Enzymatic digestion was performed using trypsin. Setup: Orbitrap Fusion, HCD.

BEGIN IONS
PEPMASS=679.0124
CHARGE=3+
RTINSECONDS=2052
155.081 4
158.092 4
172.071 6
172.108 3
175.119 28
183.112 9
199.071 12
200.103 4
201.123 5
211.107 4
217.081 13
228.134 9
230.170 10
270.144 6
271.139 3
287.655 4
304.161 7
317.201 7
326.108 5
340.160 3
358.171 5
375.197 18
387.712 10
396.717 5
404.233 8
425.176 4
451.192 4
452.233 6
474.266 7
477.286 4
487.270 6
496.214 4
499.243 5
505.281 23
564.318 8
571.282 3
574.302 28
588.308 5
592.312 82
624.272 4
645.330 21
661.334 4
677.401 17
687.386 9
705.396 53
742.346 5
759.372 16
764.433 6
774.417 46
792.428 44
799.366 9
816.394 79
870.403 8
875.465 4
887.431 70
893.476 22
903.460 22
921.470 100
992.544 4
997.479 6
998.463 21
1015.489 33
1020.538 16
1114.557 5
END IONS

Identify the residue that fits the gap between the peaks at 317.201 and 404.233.
The observed gap, 87.032, agrees with the residue mass of serine (S), 87.032.

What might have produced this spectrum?
(tmt)-SSTSLSEVQAGNGNVAER (99%)

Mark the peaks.
m/z 175.119: y1
m/z 304.161: y2
m/z 375.197: y3
m/z 474.266: y4
m/z 588.308: y5
m/z 645.330: y6
m/z 759.372: y7
m/z 816.394: y8
m/z 887.431: y9
m/z 1015.489: y10
m/z 1114.557: y11
m/z 317.201: b1
m/z 404.233: b2
m/z 505.281: b3
m/z 592.312: b4
m/z 705.396: b5
m/z 792.428: b6
m/z 921.470: b7
m/z 1020.538: b8
m/z 158.092: y1-NH3
m/z 358.171: y3-NH3
m/z 571.282: y5-NH3
m/z 742.346: y7-NH3
m/z 799.366: y8-NH3
m/z 870.403: y9-NH3
m/z 997.479: y10-H2O
m/z 998.463: y10-NH3
m/z 499.243: y10-H2O^2
m/z 487.270: b3-H2O
m/z 574.302: b4-H2O
m/z 687.386: b5-H2O
m/z 774.417: b6-H2O
m/z 903.460: b7-H2O
m/z 477.286: a3
m/z 564.318: a4
m/z 677.401: a5
m/z 764.433: a6
m/z 893.476: a7
m/z 992.544: a8
m/z 172.071: int(GN)
m/z 172.108: int(QA-CO)
m/z 183.112: int(SL-H2O)
m/z 199.071: int(SE-H2O)
m/z 200.103: int(QA)
m/z 201.123: int(SL)
m/z 217.081: int(SE)
m/z 228.134: int(VQ)
m/z 271.139: int(GNV)
m/z 230.170: tag ion

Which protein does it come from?
Apolipophorins (apolpp, Q9V496), residues 952 to 969 (other genes whose proteins hold it: 1).